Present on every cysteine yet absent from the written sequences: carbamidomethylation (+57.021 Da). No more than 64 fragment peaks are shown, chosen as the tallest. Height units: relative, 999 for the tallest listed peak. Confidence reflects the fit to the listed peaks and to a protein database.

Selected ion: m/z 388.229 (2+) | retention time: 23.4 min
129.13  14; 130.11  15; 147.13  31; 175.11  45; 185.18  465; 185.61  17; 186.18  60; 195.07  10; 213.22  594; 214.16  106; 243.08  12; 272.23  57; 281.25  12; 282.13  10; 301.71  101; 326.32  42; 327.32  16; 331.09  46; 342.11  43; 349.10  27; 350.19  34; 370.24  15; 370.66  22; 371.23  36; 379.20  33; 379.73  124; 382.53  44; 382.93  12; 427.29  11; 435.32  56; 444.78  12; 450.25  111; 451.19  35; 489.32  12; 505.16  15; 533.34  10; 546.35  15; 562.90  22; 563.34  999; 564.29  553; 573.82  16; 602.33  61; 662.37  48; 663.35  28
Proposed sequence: IVITSDK [99%]
Mods: none
Formula: C34H62N8O12
Theoretical neutral mass: 774.4487 Da
Bonds covered: 5 of 6
Organism: Prymnesium parvum
Residues the ladder does not order: S5-D6
Assignments: 147.13 -> y1, 185.18 -> a2, 213.22 -> b2, 326.32 -> b3, 331.09 -> y3-H2O, 349.10 -> y3, 379.20 -> prec-H2O^2, 450.25 -> y4, 451.19 -> y4 iso1, 563.34 -> y5, 662.37 -> y6

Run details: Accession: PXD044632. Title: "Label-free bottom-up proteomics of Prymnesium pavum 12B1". Species sampled: Prymnesium parvum. Recorded for this sample: strain: 12B1; material: lyophilized cell pellet; extract: tryptic peptides (urea/SDS lysate). Enzyme: trypsin. Acquisition details: instrument Orbitrap Fusion, fragmentation CID. Fragments were measured at unit resolution, so match them within 0.5 m/z.